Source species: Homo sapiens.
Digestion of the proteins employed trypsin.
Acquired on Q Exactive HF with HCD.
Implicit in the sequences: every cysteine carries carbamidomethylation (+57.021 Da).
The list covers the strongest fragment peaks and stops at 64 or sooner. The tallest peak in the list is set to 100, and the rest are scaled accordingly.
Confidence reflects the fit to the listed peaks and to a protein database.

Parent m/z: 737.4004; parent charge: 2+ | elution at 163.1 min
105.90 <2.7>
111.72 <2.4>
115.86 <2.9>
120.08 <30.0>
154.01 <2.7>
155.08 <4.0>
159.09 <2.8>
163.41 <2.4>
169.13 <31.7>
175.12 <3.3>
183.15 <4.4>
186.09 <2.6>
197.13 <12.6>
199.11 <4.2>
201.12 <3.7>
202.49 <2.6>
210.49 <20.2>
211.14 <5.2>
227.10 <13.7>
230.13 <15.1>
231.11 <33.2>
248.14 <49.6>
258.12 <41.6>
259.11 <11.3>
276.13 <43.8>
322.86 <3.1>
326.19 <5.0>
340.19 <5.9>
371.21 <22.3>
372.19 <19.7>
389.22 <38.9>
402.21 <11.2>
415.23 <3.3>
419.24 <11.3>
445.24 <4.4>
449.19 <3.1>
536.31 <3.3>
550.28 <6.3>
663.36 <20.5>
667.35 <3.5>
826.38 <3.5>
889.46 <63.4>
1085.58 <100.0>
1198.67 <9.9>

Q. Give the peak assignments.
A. 175.12 y(1)+ +R, 419.24 y(3)+ +PF, 550.28 y(4)+ +M, 663.36 y(5)+ +L, 889.46 y(7)+ +PE, 445.24 y(7)++, 1085.58 y(9)+ +PV, 1198.67 y(10)+ +L, 276.13 b(2)+ +QF, 389.22 b(3)+ +L, 402.21 y(3)-NH3+, 258.12 b(2)-H2O+, 259.11 b(2)-NH3+, 371.21 b(3)-H2O+, 372.19 b(3)-NH3+, 248.14 a(2)+, 169.13 internal PV-CO, 183.15 internal LP-CO, 197.13 internal PV, 199.11 internal PE-CO, 211.14 internal LP, 227.10 internal PE, 340.19 internal PEL, 536.31 internal PVPEL, 667.35 internal PVPELM, 120.08 F immonium

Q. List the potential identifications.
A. {"QFLPVPELMPFR": "very strong"}

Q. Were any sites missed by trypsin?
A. No.

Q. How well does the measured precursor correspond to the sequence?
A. The calculated m/z comes out at 737.3998, for an error of +0.9 ppm.